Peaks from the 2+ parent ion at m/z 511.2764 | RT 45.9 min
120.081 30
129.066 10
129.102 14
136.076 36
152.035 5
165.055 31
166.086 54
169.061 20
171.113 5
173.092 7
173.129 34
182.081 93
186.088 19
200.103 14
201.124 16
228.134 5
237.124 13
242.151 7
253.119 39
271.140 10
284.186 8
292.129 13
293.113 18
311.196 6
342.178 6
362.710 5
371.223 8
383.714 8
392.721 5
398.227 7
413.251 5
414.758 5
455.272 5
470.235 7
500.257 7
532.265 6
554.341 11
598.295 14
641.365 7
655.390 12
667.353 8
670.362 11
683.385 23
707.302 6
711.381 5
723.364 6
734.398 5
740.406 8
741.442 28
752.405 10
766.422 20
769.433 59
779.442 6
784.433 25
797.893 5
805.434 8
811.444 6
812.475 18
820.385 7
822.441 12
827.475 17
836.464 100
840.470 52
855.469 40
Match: GQGTRLGVAY
Confidence: 0.99
Modified residues: none
Elemental formula: C44H72N14O14
Matched intensity: 46%
Cleavages seen: 6 of 9
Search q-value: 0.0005
Observed mass: 1020.538 Da
Marked peaks: [(136.076, "imm(Y)"), (169.061, "b2-NH3"), (171.113, "int. LG"), (182.081, "y1"), (186.088, "b2"), (228.134, "int. GVA"), (253.119, "y2"), (500.257, "b5"), (670.362, "b7"), (741.442, "a8"), (752.405, "b8-NH3"), (769.433, "b8"), (779.442, "y7"), (812.475, "a9"), (836.464, "y8"), (840.470, "b9")]

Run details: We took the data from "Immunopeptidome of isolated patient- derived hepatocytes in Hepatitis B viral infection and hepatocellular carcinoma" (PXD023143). The origin of the sample is Homo sapiens. Experimental condition: extract: HLA-I bound peptides (immunoprecipitation). Digestion enzyme: none used. Mass spectrometer Orbitrap Fusion Lumos, fragmentation HCD.